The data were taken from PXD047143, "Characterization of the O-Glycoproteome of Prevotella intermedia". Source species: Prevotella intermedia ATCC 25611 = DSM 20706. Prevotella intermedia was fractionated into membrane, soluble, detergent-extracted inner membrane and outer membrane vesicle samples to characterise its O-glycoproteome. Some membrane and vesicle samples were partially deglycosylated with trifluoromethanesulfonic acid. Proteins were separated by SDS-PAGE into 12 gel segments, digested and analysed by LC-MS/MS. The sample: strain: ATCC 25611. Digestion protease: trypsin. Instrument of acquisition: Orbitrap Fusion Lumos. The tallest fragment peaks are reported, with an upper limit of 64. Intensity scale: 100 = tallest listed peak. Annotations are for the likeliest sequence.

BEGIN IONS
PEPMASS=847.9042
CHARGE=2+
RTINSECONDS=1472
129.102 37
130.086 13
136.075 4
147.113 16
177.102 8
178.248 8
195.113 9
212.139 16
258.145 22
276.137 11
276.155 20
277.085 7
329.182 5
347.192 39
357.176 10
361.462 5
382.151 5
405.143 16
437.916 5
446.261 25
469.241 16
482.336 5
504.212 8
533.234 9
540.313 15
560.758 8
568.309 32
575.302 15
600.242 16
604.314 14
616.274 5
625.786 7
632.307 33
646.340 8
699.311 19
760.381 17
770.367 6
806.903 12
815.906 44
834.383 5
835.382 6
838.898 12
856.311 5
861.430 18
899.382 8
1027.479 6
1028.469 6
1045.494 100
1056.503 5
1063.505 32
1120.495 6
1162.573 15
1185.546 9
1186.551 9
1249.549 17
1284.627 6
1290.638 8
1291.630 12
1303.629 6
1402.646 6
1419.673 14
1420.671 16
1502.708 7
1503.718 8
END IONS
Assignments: 147.113 y(1) +K, 276.155 y(2) +E, 347.192 y(3) +A, 446.261 y(4) +V, 575.302 y(5) +E, 646.340 y(6) +A, 760.381 y(7) +N, 861.430 y(8) +T, 1063.505 y(9) +W(+15.99), 1162.573 y(10) +V, 1290.638 y(12) +GA, 276.137 b(2) +KM(+15.99), 533.234 b(5) +EGA, 632.307 b(6) +V, 834.383 b(7) +W(+15.99), 560.758 b(10) 2+ +TNA, 1249.549 b(11) +E, 129.102 y(1)-H2O, 130.086 y(1)-NH3, 258.145 y(2)-H2O, 329.182 y(3)-H2O, 1045.494 y(9)-H2O, 1502.708 y(14)-CH4SO, 212.139 b(2)-CH4SO, 469.241 b(5)-CH4SO, 568.309 b(6)-CH4SO, 1056.503 b(10)-CH4SO, 1185.546 b(11)-CH4SO, 616.274 b(11)-H2O 2+, 1284.627 b(12)-CH4SO, 604.314 a(6), 815.906 p-CH4SO 2+, 838.898 p-H2O 2+, 277.085 int M(+15.99)E, 357.176 int EGAV, 405.143 int M(+15.99)EGA, 1186.551 b(11)-CH4SO M+1, 1291.630 y(12) M+1, 1503.718 y(14)-CH4SO M+1
Best match: KM(+15.99)EGAVW(+15.99)TNAEVAEK, fairly high
PTMs: oxidation on M2 and oxidation on W7
Elemental formula: C72H115N19O26S
Share of listed intensity explained: 77%
Bonds covered: 12 of 14
Neutral mass: 1693.794 Da
Stretches of unproven order: K1-M2, G4-A5